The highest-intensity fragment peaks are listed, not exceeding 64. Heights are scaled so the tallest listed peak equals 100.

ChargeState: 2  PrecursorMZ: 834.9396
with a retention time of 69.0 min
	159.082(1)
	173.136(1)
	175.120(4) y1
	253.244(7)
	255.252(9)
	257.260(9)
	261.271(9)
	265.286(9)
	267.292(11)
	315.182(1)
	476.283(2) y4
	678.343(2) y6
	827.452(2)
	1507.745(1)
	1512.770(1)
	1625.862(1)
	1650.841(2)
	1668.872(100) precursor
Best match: (+304.21)-TQNTLESDSLTR (0.90)
Precursor mass error: -0.3 ppm | Matched intensity: 62% | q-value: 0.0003 | Order not fixed by the main ion series: T1-E6, S7-D8, S9-T11

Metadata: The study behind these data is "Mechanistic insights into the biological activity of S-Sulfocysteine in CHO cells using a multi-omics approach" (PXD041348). Species sampled: Cricetulus griseus. Sample conditions: run type: fraction series; strain: CHO-K1 GS; material: cells; extract: tryptic peptides, high pH reversed-phase fraction; fraction: fraction 1. For digestion, trypsin was used. Acquisition was done on timsTOF Pro.